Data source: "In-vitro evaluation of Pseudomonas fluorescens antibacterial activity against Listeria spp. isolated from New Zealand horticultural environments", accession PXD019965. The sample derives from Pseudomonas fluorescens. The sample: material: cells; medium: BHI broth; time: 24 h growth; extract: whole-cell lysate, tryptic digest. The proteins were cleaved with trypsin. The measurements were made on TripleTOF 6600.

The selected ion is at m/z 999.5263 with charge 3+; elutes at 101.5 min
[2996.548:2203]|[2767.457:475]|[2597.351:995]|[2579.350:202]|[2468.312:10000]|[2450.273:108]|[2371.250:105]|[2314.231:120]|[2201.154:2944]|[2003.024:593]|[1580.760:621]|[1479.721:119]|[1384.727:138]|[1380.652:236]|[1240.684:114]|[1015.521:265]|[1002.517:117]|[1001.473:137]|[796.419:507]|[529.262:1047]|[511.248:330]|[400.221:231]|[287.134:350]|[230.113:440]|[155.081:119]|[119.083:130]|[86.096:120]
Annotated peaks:
- y(8), 1015.52
- y(11) +YSD, 1380.65
- y(12) +V, 1479.72
- y(13) +T, 1580.76
- y(19), 2201.15
- y(20) +L, 2314.23
- y(21) +G, 2371.25
- y(22) +P, 2468.31
- y(23) +E, 2597.35
- y(25) +GL, 2767.46
- b(2) +TQ, 230.11
- b(3) +G, 287.13
- b(4) +L, 400.22
- b(5) +E, 529.26
- b(8) +PGL, 796.42
- y(22)-H2O, 2450.27
- y(23)-H2O, 2579.35
- b(5)-H2O, 511.25
- p, 2996.55
- internal-PG, 155.08
- imm L/I, 86.10
Peptide: TQGLEPGLPTPVIITVYSDRSFTFETK, probability 0.45; else TQGIEPGLPTPVIITVYSDRSFTFETK, probability 0.45
Neutral mass: 2995.557 Da